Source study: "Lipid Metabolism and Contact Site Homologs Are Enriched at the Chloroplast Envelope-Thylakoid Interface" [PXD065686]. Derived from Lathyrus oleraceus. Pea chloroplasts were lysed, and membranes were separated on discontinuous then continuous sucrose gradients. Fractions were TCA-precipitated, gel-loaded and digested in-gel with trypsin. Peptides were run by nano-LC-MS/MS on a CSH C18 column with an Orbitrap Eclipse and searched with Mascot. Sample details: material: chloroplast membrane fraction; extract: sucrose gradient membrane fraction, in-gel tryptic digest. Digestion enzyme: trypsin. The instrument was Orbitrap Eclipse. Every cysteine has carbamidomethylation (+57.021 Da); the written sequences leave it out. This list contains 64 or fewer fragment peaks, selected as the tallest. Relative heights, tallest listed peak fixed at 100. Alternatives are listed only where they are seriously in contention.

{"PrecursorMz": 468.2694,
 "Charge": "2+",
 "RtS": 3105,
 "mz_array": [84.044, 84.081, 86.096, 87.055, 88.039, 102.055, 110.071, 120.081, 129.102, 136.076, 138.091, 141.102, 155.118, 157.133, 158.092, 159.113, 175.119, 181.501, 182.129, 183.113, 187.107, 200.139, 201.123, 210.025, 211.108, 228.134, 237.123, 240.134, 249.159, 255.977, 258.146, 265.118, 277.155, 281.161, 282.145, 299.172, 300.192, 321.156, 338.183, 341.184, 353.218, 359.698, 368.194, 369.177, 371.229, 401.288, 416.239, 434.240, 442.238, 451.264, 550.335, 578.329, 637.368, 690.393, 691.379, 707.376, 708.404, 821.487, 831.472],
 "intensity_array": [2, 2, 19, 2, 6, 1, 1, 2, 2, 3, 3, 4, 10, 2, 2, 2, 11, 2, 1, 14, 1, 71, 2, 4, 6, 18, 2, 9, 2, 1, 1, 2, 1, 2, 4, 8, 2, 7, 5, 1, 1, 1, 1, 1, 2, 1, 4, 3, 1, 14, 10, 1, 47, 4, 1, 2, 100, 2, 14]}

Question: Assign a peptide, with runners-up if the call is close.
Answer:
1) NLASVIYR [high]

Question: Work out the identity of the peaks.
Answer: [(86.096, "immonium L/I"), (87.055, "a1"), (136.076, "immonium Y"), (158.092, "y1-NH3"), (159.113, "internal SV-CO"), (175.119, "y1"), (187.107, "internal SV"), (200.139, "a2"), (211.108, "b2-NH3"), (228.134, "b2"), (240.134, "internal ASV-H2O"), (249.159, "internal IY-CO"), (258.146, "internal ASV"), (277.155, "internal IY"), (281.161, "b3-H2O"), (282.145, "b3-NH3"), (299.172, "b3"), (300.192, "internal SVI"), (321.156, "y2-NH3"), (338.183, "y2"), (368.194, "b4-H2O"), (369.177, "b4-NH3"), (371.229, "internal LASV"), (434.240, "y3-NH3"), (451.264, "y3"), (550.335, "y4"), (637.368, "y5"), (690.393, "y6-H2O"), (691.379, "y6-NH3"), (708.404, "y6"), (821.487, "y7")]

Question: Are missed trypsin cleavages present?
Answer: No site was missed.

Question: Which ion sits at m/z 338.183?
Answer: m/z 338.183, ion y2, the last 2 residues (YR), charge 1+.